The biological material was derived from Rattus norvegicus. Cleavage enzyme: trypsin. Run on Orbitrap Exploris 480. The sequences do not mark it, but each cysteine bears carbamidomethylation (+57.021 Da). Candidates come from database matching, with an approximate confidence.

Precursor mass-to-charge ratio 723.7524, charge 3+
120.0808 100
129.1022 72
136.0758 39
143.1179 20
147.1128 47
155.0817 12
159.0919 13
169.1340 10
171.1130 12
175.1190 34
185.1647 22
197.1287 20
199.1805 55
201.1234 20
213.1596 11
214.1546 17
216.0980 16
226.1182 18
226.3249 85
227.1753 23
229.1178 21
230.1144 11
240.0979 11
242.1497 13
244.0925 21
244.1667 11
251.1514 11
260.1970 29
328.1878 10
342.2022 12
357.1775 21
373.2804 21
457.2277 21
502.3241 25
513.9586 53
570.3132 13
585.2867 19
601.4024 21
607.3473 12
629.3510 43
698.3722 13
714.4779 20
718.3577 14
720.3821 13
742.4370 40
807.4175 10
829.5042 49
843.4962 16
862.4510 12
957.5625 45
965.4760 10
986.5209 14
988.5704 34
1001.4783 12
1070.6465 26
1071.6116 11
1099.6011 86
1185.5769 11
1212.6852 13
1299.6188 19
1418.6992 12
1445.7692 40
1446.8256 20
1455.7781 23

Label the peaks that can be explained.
{"147.11": "y1", "260.20": "y2", "373.28": "y3", "502.32": "y4", "714.48": "y6", "829.50": "y7", "957.56": "y8", "1070.65": "y9", "227.18": "b2", "629.35": "b5", "742.44": "b6", "1099.60": "b9", "1212.69": "b10", "1455.78": "b12", "129.10": "y1-H2O", "199.18": "a2", "1071.61": "a9", "328.19": "int(DIV)", "342.20": "int(IVE)", "357.18": "int(LQD)", "457.23": "int(DIVE)"}

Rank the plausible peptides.
LLQHHITQQLQDIVEILK
Confidence in the match: 0.99

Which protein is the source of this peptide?
Protein phosphatase 1H (Ppm1h, Q5M821), residues 164 to 181.